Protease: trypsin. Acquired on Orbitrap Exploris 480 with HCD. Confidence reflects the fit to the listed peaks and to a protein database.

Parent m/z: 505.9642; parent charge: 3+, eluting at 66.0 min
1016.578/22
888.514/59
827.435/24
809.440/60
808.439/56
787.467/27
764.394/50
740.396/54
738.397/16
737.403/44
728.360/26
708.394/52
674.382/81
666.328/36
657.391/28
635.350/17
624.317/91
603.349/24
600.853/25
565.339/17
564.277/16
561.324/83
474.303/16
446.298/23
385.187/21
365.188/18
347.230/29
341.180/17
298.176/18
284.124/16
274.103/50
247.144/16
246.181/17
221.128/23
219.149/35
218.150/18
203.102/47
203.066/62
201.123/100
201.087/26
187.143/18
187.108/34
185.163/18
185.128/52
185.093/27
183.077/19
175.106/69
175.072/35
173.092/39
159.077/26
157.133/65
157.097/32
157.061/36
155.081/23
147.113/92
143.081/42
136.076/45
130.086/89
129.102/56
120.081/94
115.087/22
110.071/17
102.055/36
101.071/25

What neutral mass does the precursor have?
1514.871 Da, i.e. (m/z − 1.00728) × 3.

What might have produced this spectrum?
{"TTLALQTIAEAQKK": "almost certain"}

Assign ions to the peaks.
101.071 [imm Q], 102.055 [imm E], 129.102 [y1-H2O], 130.086 [y1-NH3], 147.113 [y1], 175.106 [a2], 185.093 [b2-H2O], 203.102 [b2], 298.176 [b3-H2O], 474.303 [y4], 565.339 [y10 2+], 600.853 [y11 2+], 603.349 [y5], 657.391 [y12 2+], 674.382 [y6], 787.467 [y7], 888.514 [y8], 1016.578 [y9]
Probable second peptide in the scan: EATFDVTVK (2+, m/z 505.26): 201.087 [b2], 246.181 [y2], 347.230 [y3], 446.298 [y4], 561.324 [y5], 708.394 [y6], 809.440 [y7]